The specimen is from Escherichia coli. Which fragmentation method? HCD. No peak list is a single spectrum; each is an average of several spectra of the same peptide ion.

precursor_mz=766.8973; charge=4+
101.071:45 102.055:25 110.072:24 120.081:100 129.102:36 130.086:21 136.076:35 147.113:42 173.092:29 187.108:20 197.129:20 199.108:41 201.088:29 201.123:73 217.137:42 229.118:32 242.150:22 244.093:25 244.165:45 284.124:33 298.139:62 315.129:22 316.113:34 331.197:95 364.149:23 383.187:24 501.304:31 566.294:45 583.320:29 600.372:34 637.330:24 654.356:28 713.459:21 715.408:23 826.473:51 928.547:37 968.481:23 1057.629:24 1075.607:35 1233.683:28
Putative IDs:
- VEPEALTLLAQQAFHDASFM[Oxidation]LRPAHQK, 60%
- none of these, 40%
Ion assignments:
101.071,Q immonium
102.055,E immonium
110.072,H immonium
120.081,F immonium
129.102,y1-H2O
130.086,y1-NH3
147.113,y1
201.123,a2
229.118,b2
298.139,int(PEA)